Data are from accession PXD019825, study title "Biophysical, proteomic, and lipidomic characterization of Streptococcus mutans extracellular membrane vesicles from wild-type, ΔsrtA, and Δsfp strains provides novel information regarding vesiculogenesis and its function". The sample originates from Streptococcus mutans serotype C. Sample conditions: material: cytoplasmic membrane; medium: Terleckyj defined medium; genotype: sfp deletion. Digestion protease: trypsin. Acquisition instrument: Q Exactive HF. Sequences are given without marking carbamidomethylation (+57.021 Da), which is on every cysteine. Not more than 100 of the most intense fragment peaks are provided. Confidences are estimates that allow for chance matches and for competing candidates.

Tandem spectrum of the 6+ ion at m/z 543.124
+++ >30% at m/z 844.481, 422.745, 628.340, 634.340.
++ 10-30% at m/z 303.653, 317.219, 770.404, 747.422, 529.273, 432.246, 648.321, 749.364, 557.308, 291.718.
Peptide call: ASDRVVVNMGAAHKNQAYRPLLLTTDN(deam)GIK (0.60); something unlisted (0.40)
Fragment annotation: 317.219 (y3+), 432.246 (y4+), 648.321 (y6+), 749.364 (y7+), 529.273 (b5+), 628.340 (b6+)